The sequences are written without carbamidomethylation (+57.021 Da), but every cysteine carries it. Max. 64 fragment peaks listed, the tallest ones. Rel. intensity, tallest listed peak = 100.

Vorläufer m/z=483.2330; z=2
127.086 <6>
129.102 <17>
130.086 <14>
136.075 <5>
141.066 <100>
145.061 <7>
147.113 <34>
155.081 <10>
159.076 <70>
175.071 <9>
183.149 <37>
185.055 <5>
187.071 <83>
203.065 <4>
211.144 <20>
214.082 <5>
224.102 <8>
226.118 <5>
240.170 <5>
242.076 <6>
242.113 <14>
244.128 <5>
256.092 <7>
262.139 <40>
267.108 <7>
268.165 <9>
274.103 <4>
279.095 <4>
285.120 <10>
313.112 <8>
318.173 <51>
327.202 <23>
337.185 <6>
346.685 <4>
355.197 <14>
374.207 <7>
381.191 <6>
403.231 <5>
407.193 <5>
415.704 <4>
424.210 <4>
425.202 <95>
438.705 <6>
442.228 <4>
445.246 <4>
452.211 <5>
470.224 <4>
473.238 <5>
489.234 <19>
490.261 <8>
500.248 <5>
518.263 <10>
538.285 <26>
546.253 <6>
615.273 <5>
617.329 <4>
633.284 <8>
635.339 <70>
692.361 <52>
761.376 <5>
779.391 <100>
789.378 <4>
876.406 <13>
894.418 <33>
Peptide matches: {"ADSGPIYDK": "99%"}
Modifications: none
Bond coverage: 8 of 8
Species: Homo sapiens
Peptide ends: one end was not made by the enzyme
Peak identities:
779.391: y7
425.202: y3
187.071: b2
159.076: a2
635.339: y5
692.361: y6
318.173: y5++
262.139: y2
183.149: internal PI-CO
147.113: y1
894.418: y8
538.285: y4
211.144: internal PI
489.234: internal PIYD
129.102: y1-H2O
242.113: internal SGP
130.086: y1-NH3
355.197: internal SGPI
876.406: y8-H2O
155.081: internal GP
268.165: internal GPI
175.071: internal DS-CO
224.102: internal SGP-H2O
313.112: b4-H2O
145.061: internal SG
256.092: b3-H2O
374.207: internal PIY
438.705: y8-H2O++
381.191: y7-H2O++
127.086: internal GP-CO
244.128: y2-H2O
185.055: internal DS-H2O
136.075: imm(Y)
407.193: y3-H2O
761.376: y7-H2O
203.065: internal DS
279.095: internal YD
346.685: y6++
617.329: y5-H2O
274.103: b3

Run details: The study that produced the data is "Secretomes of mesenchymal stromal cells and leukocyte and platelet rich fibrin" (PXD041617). The origin of the sample is Homo sapiens. Experimental condition: material: L-PRF conditioned medium; extract: conditioned medium, 3 kDa ultrafiltration. For digestion, trypsin was used. Instrument = LTQ Orbitrap Elite; fragmentation = HCD.